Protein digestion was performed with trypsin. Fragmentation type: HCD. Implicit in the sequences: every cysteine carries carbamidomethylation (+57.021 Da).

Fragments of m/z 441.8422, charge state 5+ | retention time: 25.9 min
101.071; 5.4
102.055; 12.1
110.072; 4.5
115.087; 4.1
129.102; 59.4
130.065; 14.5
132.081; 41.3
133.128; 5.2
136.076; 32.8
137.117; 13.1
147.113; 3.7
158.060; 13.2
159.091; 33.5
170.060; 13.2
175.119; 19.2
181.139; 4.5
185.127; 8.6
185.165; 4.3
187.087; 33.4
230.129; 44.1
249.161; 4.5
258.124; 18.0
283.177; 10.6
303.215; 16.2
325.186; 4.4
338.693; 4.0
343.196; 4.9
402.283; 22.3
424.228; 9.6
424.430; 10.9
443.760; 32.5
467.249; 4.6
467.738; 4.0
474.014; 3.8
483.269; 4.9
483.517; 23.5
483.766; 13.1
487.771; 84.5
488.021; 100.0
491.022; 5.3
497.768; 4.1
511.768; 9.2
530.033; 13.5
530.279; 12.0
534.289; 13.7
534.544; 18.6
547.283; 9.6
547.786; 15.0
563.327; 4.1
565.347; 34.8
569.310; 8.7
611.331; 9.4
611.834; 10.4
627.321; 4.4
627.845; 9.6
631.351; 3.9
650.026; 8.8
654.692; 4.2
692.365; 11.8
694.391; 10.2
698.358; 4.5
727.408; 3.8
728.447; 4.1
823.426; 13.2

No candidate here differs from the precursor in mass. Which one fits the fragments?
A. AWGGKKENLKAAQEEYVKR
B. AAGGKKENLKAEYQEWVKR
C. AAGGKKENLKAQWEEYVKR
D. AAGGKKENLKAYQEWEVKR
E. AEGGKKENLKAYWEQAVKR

Best fit: A

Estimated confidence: very high, 99%
Annotated peaks:
immonium Q: 101.071
immonium E: 102.055
immonium Y: 136.076
immonium W: 159.091
y1: 175.119
a2: 230.129
b2: 258.124
y4++: 283.177
y2: 303.215
y5-H2O++: 338.693
y3: 402.283
y7-H2O++: 467.249
y7-NH3++: 467.738
b9-H2O++: 483.766
y8++: 511.768
y9++: 547.283
y4: 565.347
y14+++: 569.310
y10++: 611.331
y10++ isotope: 611.834
b12++: 627.845
y17+++: 650.026
y5: 694.391
y6: 823.426